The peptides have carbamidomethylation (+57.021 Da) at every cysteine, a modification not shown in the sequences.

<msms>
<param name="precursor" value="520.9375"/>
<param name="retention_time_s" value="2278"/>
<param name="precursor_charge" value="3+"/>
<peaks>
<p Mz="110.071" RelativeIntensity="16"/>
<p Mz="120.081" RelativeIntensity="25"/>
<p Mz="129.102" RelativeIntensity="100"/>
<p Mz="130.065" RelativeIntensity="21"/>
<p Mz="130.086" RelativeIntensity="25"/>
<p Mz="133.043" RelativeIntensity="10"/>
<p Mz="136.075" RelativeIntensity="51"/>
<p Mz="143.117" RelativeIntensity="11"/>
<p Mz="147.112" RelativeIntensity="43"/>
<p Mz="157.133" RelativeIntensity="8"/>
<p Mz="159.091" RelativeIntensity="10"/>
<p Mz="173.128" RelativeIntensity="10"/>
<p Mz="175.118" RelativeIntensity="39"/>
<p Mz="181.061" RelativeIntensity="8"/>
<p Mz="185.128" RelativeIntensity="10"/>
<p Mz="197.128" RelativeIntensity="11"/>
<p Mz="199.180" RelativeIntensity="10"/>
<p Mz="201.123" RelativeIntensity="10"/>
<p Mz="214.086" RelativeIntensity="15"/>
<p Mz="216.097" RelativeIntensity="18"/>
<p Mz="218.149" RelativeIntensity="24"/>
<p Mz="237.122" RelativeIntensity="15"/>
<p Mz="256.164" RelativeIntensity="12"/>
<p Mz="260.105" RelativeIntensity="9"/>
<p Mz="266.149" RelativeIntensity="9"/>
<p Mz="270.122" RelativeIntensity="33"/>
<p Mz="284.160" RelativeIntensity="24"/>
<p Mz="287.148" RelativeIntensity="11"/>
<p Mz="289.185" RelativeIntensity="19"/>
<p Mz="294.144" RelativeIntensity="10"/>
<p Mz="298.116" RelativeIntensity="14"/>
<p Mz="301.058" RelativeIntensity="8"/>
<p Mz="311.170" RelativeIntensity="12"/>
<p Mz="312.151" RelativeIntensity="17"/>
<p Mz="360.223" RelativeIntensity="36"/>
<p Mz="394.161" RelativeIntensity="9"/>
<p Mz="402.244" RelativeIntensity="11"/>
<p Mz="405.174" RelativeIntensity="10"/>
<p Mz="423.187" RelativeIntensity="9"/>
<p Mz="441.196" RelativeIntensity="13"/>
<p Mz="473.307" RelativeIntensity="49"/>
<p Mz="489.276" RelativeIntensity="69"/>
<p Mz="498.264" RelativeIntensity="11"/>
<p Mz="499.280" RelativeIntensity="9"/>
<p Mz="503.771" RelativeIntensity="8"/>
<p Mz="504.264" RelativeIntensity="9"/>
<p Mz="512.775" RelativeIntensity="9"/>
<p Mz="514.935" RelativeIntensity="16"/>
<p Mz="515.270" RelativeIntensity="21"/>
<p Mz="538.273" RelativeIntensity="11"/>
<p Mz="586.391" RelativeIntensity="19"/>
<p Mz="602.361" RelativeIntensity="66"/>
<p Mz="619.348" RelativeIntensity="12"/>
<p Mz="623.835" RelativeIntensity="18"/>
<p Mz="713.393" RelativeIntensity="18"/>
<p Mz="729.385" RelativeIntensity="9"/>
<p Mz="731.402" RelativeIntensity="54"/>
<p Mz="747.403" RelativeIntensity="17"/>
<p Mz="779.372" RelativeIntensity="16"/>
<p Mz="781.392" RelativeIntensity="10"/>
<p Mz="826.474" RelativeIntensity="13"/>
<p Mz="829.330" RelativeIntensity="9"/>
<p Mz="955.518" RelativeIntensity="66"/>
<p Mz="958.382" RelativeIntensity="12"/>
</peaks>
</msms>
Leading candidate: QWSSKDNEIIAAAK (prob. 0.99)
Modified residues: none
Chemical formula: C68H109N19O23
Calculated monoisotopic mass: 1559.7944 Da
Precursor mass error: -2.4 ppm
Explained intensity: 34%
Bonds covered: 7 of 13
Precursor neutral mass: 1559.791 Da
Order not shown by the fragments: Q1-W2, S3-E8
Fragment annotation:
129.102 → y1-H2O
473.307 → y5
147.112 → y1
360.223 → y4
130.086 → y1-NH3
218.149 → y2
515.270 → precursor-H2O+++ isotope
586.391 → y6
289.185 → y3
623.835 → y12++
514.935 → precursor-H2O+++
298.116 → b2-NH3
256.164 → int(IAA)
958.382 → b8-NH3
287.148 → a2
159.091 → immonium W
201.123 → y2-NH3

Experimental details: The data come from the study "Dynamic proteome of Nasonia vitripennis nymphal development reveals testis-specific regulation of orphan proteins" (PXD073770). The analysed material came from Nasonia vitripennis. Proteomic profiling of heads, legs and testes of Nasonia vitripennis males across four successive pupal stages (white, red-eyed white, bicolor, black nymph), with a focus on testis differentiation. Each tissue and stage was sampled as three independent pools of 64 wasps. Proteins were cut into peptides with trypsin. The mass spectrometer used for acquisition was Q Exactive HF.